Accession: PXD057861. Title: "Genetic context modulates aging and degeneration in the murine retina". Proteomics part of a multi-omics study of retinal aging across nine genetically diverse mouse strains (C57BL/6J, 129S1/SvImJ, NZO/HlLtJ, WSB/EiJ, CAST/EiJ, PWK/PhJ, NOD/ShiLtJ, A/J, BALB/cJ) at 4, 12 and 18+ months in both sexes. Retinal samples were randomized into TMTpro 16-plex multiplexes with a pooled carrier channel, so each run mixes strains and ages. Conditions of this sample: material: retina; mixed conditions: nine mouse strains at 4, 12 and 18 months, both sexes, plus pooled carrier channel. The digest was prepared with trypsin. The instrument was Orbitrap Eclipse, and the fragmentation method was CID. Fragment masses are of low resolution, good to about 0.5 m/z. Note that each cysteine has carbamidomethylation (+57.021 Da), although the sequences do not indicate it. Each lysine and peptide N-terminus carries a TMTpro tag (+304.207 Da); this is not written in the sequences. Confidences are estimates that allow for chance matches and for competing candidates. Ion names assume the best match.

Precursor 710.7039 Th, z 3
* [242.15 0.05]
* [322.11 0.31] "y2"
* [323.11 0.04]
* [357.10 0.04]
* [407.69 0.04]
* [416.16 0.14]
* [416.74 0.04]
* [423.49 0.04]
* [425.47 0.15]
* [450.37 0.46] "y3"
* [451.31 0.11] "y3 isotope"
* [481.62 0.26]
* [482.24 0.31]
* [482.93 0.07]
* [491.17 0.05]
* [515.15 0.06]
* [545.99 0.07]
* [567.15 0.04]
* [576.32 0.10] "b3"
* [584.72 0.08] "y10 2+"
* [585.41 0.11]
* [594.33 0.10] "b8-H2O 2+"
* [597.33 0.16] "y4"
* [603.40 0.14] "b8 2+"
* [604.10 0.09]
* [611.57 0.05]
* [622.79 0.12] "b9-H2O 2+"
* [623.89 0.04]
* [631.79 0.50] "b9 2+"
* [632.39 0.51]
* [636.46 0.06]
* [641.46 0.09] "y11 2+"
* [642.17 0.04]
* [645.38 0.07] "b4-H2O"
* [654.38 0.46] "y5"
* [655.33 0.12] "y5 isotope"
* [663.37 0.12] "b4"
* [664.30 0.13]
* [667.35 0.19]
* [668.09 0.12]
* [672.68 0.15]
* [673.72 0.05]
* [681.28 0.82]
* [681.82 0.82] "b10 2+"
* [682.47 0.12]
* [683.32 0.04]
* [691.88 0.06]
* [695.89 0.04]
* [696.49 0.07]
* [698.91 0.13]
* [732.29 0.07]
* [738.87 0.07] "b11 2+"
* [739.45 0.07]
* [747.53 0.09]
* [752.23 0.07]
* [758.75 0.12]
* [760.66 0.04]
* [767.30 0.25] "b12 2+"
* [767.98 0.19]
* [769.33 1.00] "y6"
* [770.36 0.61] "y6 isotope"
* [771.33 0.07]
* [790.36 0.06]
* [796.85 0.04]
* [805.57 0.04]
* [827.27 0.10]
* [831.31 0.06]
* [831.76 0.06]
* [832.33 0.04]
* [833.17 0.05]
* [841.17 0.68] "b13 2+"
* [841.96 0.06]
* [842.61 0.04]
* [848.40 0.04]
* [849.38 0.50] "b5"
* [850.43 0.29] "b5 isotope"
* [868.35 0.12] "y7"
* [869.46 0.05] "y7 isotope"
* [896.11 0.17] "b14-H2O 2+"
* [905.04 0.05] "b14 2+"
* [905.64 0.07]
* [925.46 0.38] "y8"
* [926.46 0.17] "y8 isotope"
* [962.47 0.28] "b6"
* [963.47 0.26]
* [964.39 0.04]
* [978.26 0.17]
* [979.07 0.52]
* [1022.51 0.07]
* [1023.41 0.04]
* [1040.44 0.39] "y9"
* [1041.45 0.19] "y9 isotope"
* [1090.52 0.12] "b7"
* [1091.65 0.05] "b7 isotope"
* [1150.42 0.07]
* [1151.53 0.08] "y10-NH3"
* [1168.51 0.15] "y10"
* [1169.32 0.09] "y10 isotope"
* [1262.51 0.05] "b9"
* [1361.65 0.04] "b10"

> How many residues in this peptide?
16 residues in total.

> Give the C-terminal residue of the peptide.
R = arginine.

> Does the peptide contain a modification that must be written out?
The answer is no.

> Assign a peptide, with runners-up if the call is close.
{"ALSSWLQDGVDGFQFR": "99%"}

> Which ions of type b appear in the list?
b3, b4, b5, b6, b7, b8, b9, b10, b11, b12, b13 and b14.